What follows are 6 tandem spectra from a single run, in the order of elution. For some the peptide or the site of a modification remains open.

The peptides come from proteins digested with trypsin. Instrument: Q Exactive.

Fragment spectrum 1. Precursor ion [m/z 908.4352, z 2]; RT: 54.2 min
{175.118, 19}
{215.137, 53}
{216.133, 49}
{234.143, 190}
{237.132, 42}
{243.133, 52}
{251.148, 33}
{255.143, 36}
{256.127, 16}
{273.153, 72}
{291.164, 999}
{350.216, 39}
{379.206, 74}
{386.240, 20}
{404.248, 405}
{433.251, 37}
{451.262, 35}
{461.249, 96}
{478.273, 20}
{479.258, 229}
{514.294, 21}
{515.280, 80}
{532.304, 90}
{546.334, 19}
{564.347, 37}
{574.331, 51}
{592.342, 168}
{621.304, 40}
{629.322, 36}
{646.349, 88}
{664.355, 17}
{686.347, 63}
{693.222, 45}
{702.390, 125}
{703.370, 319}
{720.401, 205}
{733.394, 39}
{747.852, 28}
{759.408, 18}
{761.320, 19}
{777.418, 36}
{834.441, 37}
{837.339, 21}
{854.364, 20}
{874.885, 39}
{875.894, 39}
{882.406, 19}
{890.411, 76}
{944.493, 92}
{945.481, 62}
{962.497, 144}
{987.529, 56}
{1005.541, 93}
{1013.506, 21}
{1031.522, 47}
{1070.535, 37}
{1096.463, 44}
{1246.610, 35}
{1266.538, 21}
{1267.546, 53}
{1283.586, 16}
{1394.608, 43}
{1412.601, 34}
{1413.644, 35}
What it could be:
* EILHVQGGQC[Trioxidation]GNQIGSK, probable
PTMs: trioxidation on C10; Mass error: -1.2 ppm
Ion assignments:
{175.118, 19} = ?
{215.137, 53} = a2
{216.133, 49} = y2-H2O
{234.143, 190} = y2
{237.132, 42} = int(HV)
{243.133, 52} = b2
{251.148, 33} = int(LH)
{255.143, 36} = ?
{256.127, 16} = ?
{273.153, 72} = y3-H2O
{291.164, 999} = y3
{350.216, 39} = int(LHV)
{379.206, 74} = ?
{386.240, 20} = y4-H2O
{404.248, 405} = y4
{433.251, 37} = ?
{451.262, 35} = ?
{461.249, 96} = ?
{478.273, 20} = int(LHVQ)
{479.258, 229} = ?
{514.294, 21} = y5-H2O
{515.280, 80} = y5-NH3
{532.304, 90} = y5
{546.334, 19} = ?
{564.347, 37} = a5
{574.331, 51} = b5-H2O
{592.342, 168} = b5
{621.304, 40} = ?
{629.322, 36} = y6-NH3
{646.349, 88} = y6
{664.355, 17} = ?
{686.347, 63} = y7-NH3
{693.222, 45} = ?
{702.390, 125} = b6-H2O
{703.370, 319} = y7
{720.401, 205} = b6
{733.394, 39} = ?
{747.852, 28} = ?
{759.408, 18} = b7-H2O
{761.320, 19} = ?
{777.418, 36} = b7
{834.441, 37} = b8
{837.339, 21} = y8-NH3
{854.364, 20} = y8
{874.885, 39} = ?
{875.894, 39} = ?
{882.406, 19} = ?
{890.411, 76} = ?
{944.493, 92} = b9-H2O
{945.481, 62} = b9-NH3
{962.497, 144} = b9
{987.529, 56} = ?
{1005.541, 93} = ?
{1013.506, 21} = ?
{1031.522, 47} = ?
{1070.535, 37} = ?
{1096.463, 44} = y11
{1246.610, 35} = ?
{1266.538, 21} = b12-H2O
{1267.546, 53} = ?
{1283.586, 16} = ?
{1394.608, 43} = b13-H2O
{1412.601, 34} = b13
{1413.644, 35} = ?

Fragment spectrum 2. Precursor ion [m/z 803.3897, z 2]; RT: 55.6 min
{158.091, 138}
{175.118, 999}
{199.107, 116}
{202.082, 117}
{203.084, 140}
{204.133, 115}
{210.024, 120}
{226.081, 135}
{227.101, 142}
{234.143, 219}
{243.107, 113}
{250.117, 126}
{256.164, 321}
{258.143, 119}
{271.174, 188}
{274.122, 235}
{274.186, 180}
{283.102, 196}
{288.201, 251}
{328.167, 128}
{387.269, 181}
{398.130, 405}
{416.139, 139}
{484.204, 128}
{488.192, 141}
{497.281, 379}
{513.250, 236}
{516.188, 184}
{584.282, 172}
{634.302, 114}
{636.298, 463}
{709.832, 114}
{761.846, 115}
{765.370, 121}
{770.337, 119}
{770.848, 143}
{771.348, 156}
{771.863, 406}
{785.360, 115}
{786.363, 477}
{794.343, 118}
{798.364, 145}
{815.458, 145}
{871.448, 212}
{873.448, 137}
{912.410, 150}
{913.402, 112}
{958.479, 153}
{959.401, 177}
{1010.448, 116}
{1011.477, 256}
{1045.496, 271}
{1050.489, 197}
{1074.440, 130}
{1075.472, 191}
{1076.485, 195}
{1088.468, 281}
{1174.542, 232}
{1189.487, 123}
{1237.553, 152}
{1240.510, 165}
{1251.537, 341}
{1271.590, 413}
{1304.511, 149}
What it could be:
* AALVYGQM[Dioxidation]NEPPGAR, uncertain
Ion assignments:
{158.091, 138} = y1-NH3
{175.118, 999} = y1
{199.107, 116} = ?
{202.082, 117} = ?
{203.084, 140} = ?
{204.133, 115} = ?
{210.024, 120} = ?
{226.081, 135} = ?
{227.101, 142} = ?
{234.143, 219} = ?
{243.107, 113} = ?
{250.117, 126} = ?
{256.164, 321} = b3
{258.143, 119} = ?
{271.174, 188} = ?
{274.122, 235} = ?
{274.186, 180} = ?
{283.102, 196} = ?
{288.201, 251} = ?
{328.167, 128} = ?
{387.269, 181} = ?
{398.130, 405} = ?
{416.139, 139} = ?
{484.204, 128} = ?
{488.192, 141} = ?
{497.281, 379} = y5
{513.250, 236} = ?
{516.188, 184} = ?
{584.282, 172} = ?
{634.302, 114} = ?
{636.298, 463} = ?
{709.832, 114} = ?
{761.846, 115} = ?
{765.370, 121} = ?
{770.337, 119} = ?
{770.848, 143} = ?
{771.348, 156} = ?
{771.863, 406} = ?
{785.360, 115} = ?
{786.363, 477} = ?
{794.343, 118} = ?
{798.364, 145} = ?
{815.458, 145} = ?
{871.448, 212} = ?
{873.448, 137} = ?
{912.410, 150} = ?
{913.402, 112} = ?
{958.479, 153} = ?
{959.401, 177} = ?
{1010.448, 116} = ?
{1011.477, 256} = ?
{1045.496, 271} = ?
{1050.489, 197} = ?
{1074.440, 130} = ?
{1075.472, 191} = ?
{1076.485, 195} = ?
{1088.468, 281} = y10
{1174.542, 232} = ?
{1189.487, 123} = ?
{1237.553, 152} = ?
{1240.510, 165} = ?
{1251.537, 341} = y11
{1271.590, 413} = ?
{1304.511, 149} = ?

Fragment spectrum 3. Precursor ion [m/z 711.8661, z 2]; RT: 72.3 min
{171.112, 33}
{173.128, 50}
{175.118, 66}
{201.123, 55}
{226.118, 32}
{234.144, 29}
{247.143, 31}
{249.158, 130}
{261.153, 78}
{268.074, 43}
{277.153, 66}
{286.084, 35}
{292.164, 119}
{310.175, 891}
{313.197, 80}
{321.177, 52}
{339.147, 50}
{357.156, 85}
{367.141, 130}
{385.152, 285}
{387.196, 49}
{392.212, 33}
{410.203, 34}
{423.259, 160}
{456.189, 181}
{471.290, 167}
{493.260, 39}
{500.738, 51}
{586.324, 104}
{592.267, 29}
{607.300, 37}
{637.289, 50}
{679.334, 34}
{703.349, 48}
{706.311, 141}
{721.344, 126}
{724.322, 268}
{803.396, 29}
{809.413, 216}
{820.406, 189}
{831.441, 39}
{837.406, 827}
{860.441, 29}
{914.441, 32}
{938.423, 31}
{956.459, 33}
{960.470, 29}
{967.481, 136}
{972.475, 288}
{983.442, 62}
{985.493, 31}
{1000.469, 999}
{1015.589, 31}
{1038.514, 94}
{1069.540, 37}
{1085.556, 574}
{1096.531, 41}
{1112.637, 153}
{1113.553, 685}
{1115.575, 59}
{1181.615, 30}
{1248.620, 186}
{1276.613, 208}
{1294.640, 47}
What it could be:
* RSE[Methyl]SYSIYIYK, favoured
* R[Methyl]SESYSIYIYK, outside chance
Ion assignments (best match):
{171.112, 33} = ?
{173.128, 50} = int(SI-CO)
{175.118, 66} = ?
{201.123, 55} = int(SI)
{226.118, 32} = ?
{234.144, 29} = ?
{247.143, 31} = ?
{249.158, 130} = int(IY-CO)
{261.153, 78} = ?
{268.074, 43} = ?
{277.153, 66} = int(IY)
{286.084, 35} = ?
{292.164, 119} = y2-H2O
{310.175, 891} = y2
{313.197, 80} = ?
{321.177, 52} = ?
{339.147, 50} = ?
{357.156, 85} = ?
{367.141, 130} = ?
{385.152, 285} = ?
{387.196, 49} = b3
{392.212, 33} = ?
{410.203, 34} = b7-H2O²⁺
{423.259, 160} = y3
{456.189, 181} = ?
{471.290, 167} = ?
{493.260, 39} = ?
{500.738, 51} = b8²⁺
{586.324, 104} = y4
{592.267, 29} = ?
{607.300, 37} = ?
{637.289, 50} = b5
{679.334, 34} = ?
{703.349, 48} = p-NH3²⁺
{706.311, 141} = b6-H2O
{721.344, 126} = ?
{724.322, 268} = b6
{803.396, 29} = ?
{809.413, 216} = a7
{820.406, 189} = ?
{831.441, 39} = ?
{837.406, 827} = b7
{860.441, 29} = ?
{914.441, 32} = ?
{938.423, 31} = ?
{956.459, 33} = ?
{960.470, 29} = ?
{967.481, 136} = ?
{972.475, 288} = a8
{983.442, 62} = b8-NH3
{985.493, 31} = ?
{1000.469, 999} = b8
{1015.589, 31} = ?
{1038.514, 94} = ?
{1069.540, 37} = ?
{1085.556, 574} = a9
{1096.531, 41} = b9-NH3
{1112.637, 153} = ?
{1113.553, 685} = b9
{1115.575, 59} = ?
{1181.615, 30} = ?
{1248.620, 186} = y10-H2O
{1276.613, 208} = b10
{1294.640, 47} = ?

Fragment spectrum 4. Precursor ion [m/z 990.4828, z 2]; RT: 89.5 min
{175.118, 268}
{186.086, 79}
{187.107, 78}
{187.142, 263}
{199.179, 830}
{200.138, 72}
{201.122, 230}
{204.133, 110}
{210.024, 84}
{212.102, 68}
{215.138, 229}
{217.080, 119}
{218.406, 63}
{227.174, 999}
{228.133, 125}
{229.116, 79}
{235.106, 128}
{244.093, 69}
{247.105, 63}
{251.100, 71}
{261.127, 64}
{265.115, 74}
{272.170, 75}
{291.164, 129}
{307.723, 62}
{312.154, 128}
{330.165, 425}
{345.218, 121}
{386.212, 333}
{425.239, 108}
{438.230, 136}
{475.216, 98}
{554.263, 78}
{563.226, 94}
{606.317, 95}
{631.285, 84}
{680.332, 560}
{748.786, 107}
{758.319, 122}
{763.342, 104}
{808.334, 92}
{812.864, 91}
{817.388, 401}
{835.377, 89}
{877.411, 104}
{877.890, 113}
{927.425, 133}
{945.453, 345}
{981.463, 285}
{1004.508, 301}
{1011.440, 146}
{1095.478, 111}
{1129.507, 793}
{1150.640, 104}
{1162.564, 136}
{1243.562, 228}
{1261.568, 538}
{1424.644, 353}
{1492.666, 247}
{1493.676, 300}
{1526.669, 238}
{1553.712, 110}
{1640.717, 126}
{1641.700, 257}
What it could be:
* IIIDTYGGW[Oxidation]GAHGGGAFSGK, favoured
Ion assignments:
{175.118, 268} = ?
{186.086, 79} = int(GGA)
{187.107, 78} = y2-NH3
{187.142, 263} = ?
{199.179, 830} = a2
{200.138, 72} = ?
{201.122, 230} = int(ID-CO)
{204.133, 110} = y2
{210.024, 84} = ?
{212.102, 68} = ?
{215.138, 229} = ?
{217.080, 119} = int(DT)
{218.406, 63} = ?
{227.174, 999} = b2
{228.133, 125} = ?
{229.116, 79} = int(ID)
{235.106, 128} = int(FS)
{244.093, 69} = ?
{247.105, 63} = int(TY-H2O)
{251.100, 71} = ?
{261.127, 64} = ?
{265.115, 74} = int(TY)
{272.170, 75} = ?
{291.164, 129} = y3
{307.723, 62} = ?
{312.154, 128} = int(IDT-H2O)
{330.165, 425} = int(IDT)
{345.218, 121} = ?
{386.212, 333} = ?
{425.239, 108} = ?
{438.230, 136} = y4
{475.216, 98} = ?
{554.263, 78} = ?
{563.226, 94} = ?
{606.317, 95} = ?
{631.285, 84} = y14²⁺
{680.332, 560} = y8
{748.786, 107} = ?
{758.319, 122} = ?
{763.342, 104} = y16²⁺
{808.334, 92} = ?
{812.864, 91} = ?
{817.388, 401} = y9
{835.377, 89} = ?
{877.411, 104} = y18²⁺
{877.890, 113} = ?
{927.425, 133} = y11-H2O
{945.453, 345} = y11
{981.463, 285} = p-H2O²⁺
{1004.508, 301} = ?
{1011.440, 146} = ?
{1095.478, 111} = ?
{1129.507, 793} = y12-H2O
{1150.640, 104} = ?
{1162.564, 136} = ?
{1243.562, 228} = y14-H2O
{1261.568, 538} = y14
{1424.644, 353} = y15
{1492.666, 247} = ?
{1493.676, 300} = ?
{1526.669, 238} = ?
{1553.712, 110} = ?
{1640.717, 126} = y17
{1641.700, 257} = ?

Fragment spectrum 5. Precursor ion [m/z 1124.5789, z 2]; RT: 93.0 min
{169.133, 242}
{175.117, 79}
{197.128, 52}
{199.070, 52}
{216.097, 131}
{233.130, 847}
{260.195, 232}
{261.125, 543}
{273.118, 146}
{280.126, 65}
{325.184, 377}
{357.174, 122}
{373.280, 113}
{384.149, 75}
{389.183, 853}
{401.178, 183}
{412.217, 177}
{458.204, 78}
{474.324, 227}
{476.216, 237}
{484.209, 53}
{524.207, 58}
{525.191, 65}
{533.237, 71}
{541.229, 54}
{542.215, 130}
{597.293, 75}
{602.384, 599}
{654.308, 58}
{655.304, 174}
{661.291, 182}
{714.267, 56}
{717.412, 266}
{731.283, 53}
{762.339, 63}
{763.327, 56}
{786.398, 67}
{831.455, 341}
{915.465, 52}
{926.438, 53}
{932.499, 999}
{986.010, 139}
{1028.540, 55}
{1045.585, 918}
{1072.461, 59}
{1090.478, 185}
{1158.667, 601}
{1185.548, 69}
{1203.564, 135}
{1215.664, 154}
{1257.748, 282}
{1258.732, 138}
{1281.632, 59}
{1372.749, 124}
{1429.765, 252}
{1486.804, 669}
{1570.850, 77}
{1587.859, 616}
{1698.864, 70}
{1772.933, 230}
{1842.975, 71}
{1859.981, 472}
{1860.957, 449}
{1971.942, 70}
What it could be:
* KM[Oxidation]LVDDIGDVTITNDGATILK, probable
PTMs: oxidation on M2; Mass error: -10.5 ppm; Specificity: one end was not made by the enzyme
Ion assignments:
{169.133, 242} = ?
{175.117, 79} = ?
{197.128, 52} = ?
{199.070, 52} = ?
{216.097, 131} = ?
{233.130, 847} = ?
{260.195, 232} = y2
{261.125, 543} = ?
{273.118, 146} = ?
{280.126, 65} = ?
{325.184, 377} = ?
{357.174, 122} = ?
{373.280, 113} = y3
{384.149, 75} = ?
{389.183, 853} = ?
{401.178, 183} = ?
{412.217, 177} = ?
{458.204, 78} = ?
{474.324, 227} = y4
{476.216, 237} = ?
{484.209, 53} = ?
{524.207, 58} = ?
{525.191, 65} = ?
{533.237, 71} = ?
{541.229, 54} = ?
{542.215, 130} = ?
{597.293, 75} = ?
{602.384, 599} = y6
{654.308, 58} = ?
{655.304, 174} = ?
{661.291, 182} = ?
{714.267, 56} = ?
{717.412, 266} = y7
{731.283, 53} = ?
{762.339, 63} = ?
{763.327, 56} = ?
{786.398, 67} = ?
{831.455, 341} = y8
{915.465, 52} = y9-NH3
{926.438, 53} = ?
{932.499, 999} = y9
{986.010, 139} = ?
{1028.540, 55} = ?
{1045.585, 918} = y10
{1072.461, 59} = ?
{1090.478, 185} = ?
{1158.667, 601} = ?
{1185.548, 69} = ?
{1203.564, 135} = ?
{1215.664, 154} = ?
{1257.748, 282} = ?
{1258.732, 138} = ?
{1281.632, 59} = ?
{1372.749, 124} = ?
{1429.765, 252} = ?
{1486.804, 669} = ?
{1570.850, 77} = ?
{1587.859, 616} = ?
{1698.864, 70} = ?
{1772.933, 230} = ?
{1842.975, 71} = ?
{1859.981, 472} = ?
{1860.957, 449} = ?
{1971.942, 70} = b19-NH3

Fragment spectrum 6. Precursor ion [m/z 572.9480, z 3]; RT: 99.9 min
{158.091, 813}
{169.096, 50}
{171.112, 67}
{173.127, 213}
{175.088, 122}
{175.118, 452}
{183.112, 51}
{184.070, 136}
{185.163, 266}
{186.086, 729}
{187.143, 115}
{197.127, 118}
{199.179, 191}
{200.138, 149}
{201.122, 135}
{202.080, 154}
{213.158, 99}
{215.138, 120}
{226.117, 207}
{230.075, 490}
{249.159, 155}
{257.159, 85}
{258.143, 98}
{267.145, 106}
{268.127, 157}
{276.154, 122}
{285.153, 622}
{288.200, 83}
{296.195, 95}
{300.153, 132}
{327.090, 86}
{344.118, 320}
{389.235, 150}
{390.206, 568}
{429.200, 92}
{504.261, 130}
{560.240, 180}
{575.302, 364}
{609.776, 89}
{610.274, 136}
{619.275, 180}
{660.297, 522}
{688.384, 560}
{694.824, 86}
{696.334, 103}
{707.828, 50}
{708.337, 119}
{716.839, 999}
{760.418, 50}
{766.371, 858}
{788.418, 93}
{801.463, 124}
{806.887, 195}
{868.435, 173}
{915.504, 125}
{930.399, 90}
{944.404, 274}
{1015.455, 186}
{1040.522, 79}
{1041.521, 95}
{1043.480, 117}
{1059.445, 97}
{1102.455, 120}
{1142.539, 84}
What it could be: none found